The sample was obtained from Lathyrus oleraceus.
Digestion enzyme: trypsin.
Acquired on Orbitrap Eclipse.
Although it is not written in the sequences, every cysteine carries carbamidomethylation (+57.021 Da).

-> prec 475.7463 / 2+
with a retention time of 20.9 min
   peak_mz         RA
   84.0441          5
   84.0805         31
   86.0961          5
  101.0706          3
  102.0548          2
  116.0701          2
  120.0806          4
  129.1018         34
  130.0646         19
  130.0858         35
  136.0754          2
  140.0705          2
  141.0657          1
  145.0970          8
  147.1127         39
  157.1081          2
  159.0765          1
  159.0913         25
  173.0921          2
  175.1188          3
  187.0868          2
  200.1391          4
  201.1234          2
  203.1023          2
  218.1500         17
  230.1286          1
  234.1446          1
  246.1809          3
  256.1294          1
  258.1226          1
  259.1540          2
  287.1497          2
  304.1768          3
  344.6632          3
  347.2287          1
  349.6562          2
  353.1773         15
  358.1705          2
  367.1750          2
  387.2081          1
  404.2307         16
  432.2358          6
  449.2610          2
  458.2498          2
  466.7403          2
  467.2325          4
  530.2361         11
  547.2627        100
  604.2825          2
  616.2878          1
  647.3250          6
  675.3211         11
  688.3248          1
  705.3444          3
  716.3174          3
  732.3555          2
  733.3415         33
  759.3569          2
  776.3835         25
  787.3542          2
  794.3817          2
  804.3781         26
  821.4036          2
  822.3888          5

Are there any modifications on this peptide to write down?
Negative.

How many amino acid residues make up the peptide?
It contains 7 residues.

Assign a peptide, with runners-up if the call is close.
RFQDWAK
Assignment confidence: 0.99
Could also be: nothing close

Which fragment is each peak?
84.0441,imm Q-NH3
84.0805,imm K-NH3
101.0706,imm Q
120.0806,imm F
129.1018,y1-H2O
130.0858,y1-NH3
147.1127,y1
159.0913,imm W
200.1391,y2-H2O
201.1234,y2-NH3
218.1500,y2
230.1286,WA-CO internal
258.1226,WA internal
287.1497,b2-NH3
304.1768,b2
358.1705,b5-H2O 2+
367.1750,b5 2+
404.2307,y3
432.2358,b3
466.7403,prec-H2O 2+
467.2325,prec-NH3 2+
530.2361,b4-NH3
547.2627,b4
705.3444,a5
716.3174,b5-NH3
733.3415,b5
776.3835,a6
787.3542,b6-NH3
794.3817,y6
804.3781,b6

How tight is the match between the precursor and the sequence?
Theory gives m/z 475.7458; the error is then +1.1 ppm.

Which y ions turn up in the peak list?
y1, y2, y3 and y6.

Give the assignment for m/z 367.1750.
The annotation at m/z 367.1750 is b5 2+, which stands for the first 5 residues (RFQDW), charge 2+.